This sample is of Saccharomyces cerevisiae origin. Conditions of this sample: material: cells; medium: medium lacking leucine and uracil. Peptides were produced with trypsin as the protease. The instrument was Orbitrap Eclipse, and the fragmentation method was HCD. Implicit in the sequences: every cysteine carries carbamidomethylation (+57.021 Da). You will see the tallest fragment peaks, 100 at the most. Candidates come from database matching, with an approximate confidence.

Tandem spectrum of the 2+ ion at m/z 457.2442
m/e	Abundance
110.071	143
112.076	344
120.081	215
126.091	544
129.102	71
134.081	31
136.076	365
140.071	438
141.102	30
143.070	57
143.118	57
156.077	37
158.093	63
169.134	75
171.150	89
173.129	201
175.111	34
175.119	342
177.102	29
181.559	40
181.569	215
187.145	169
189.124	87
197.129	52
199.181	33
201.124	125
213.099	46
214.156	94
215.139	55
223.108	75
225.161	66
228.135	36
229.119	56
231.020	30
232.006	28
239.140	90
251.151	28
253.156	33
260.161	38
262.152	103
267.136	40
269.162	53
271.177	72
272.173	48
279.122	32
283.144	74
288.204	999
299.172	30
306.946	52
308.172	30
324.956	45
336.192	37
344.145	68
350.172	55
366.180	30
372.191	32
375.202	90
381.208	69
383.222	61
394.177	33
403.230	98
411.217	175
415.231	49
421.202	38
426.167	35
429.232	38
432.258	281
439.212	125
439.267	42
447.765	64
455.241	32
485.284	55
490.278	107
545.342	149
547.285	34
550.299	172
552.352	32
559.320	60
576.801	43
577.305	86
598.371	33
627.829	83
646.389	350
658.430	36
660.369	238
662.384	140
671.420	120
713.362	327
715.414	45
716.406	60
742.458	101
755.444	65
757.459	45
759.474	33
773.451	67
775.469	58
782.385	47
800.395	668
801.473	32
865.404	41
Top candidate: ISYFDIR
Conf.: almost certain
Competing matches: n/a
PTMs: none | Formula: C43H64N10O12 | Monoisotopic mass: 912.4705 Da | Error: +3.6 ppm | Organism: Saccharomyces cerevisiae | Order not shown by the fragments: none
Ion assignments:
175.12: y1
288.20: y2
403.23: y3
550.30: y4
713.36: y5
800.40: y6
201.12: b2
158.09: y1-17
271.18: y2-17
782.39: y6-18
173.13: a2
336.19: a3
426.17: int. YFD
120.08: immonium F
136.08: immonium Y